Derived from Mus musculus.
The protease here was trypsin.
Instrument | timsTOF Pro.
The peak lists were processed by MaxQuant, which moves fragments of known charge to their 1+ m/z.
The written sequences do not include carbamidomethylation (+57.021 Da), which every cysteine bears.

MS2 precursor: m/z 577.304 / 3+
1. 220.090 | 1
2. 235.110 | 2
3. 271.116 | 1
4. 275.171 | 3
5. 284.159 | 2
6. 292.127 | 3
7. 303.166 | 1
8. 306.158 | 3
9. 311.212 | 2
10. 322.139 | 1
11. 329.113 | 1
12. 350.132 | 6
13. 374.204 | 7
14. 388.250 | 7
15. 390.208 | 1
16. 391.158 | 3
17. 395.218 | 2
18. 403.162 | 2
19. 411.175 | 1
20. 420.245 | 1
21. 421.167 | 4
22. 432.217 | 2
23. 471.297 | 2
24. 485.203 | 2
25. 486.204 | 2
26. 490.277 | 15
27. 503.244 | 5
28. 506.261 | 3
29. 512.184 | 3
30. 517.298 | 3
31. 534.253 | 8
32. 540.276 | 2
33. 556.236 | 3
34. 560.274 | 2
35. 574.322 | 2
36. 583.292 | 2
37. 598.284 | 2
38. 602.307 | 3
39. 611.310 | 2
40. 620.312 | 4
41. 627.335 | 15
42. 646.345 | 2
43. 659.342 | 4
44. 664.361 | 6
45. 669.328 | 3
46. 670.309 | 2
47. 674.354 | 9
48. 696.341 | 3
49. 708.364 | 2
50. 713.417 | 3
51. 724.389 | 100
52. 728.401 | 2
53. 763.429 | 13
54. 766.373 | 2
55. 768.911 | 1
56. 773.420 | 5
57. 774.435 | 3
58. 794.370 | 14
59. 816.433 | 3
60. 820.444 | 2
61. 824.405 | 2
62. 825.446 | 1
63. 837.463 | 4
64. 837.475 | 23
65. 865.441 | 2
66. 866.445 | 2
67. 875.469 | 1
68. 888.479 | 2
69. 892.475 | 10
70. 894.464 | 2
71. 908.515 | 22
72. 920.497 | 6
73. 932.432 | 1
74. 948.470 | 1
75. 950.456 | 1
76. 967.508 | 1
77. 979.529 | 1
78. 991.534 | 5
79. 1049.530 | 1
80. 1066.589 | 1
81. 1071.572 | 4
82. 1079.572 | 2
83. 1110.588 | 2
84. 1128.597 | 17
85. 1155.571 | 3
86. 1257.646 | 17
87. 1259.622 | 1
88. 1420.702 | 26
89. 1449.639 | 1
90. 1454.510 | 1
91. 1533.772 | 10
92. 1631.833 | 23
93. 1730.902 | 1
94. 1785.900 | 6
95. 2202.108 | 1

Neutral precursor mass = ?
Using (m/z − 1.00728) × 3, the mass is 1728.890 Da.

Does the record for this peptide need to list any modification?
No, none.

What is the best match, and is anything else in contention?
VPIYEGYALPHAIMR (0.99)

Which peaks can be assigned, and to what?
int. GYA = 292.127 | y2+ = 306.158 | int. YEG = 350.132 | int. PIY = 374.204 | int. EGYA = 421.167 | y4+ = 490.277 | int. PIYE = 503.244 | a5+ = 574.322 | b5+ = 602.307 | y11-H2O++ = 620.312 | y5+ = 627.335 | b6+ = 659.342 | y6+ = 724.389 | y7-NH3+ = 820.444 | y7+ = 837.475 | y8+ = 908.515 | y9+ = 1071.572 | y10+ = 1128.597 | y11+ = 1257.646 | y12+ = 1420.702 | y13+ = 1533.772